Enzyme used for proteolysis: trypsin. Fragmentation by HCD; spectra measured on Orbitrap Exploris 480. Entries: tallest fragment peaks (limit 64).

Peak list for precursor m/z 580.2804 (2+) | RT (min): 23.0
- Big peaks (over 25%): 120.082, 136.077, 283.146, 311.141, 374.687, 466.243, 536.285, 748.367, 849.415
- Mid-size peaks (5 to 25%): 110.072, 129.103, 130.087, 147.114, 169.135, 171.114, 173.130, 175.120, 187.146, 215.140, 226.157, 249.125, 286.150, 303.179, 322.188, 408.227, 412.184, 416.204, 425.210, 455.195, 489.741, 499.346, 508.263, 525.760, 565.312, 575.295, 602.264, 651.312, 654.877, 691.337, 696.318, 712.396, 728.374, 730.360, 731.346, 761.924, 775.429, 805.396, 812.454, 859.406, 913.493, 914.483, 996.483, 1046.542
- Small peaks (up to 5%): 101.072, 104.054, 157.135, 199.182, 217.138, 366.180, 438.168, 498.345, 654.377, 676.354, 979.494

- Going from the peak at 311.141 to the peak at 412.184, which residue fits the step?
  The distance between the peaks is 101.043, which fits the residue mass of threonine (T), 101.048.

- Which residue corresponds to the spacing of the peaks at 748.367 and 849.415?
  The match is threonine (T): gap 101.048, residue mass 101.048.

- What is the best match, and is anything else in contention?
  YFTPDGANFK (confidence 0.99)

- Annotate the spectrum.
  [(120.082, "imm. F"), (129.103, "y1-H2O"), (130.087, "y1-NH3"), (136.077, "imm. Y"), (147.114, "y1"), (249.125, "internal-FT"), (283.146, "a2"), (311.141, "b2"), (374.687, "y7^2"), (408.227, "y3"), (412.184, "b3"), (416.204, "y8-H2O^2"), (425.210, "y8^2"), (489.741, "y9-H2O^2"), (536.285, "y5"), (602.264, "internal-PDGANF"), (651.312, "y6"), (730.360, "y7-H2O"), (731.346, "y7-NH3"), (748.367, "y7"), (849.415, "y8"), (996.483, "y9")]

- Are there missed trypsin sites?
  None present.

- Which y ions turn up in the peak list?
  y1, y3, y5, y6, y7, y8 and y9.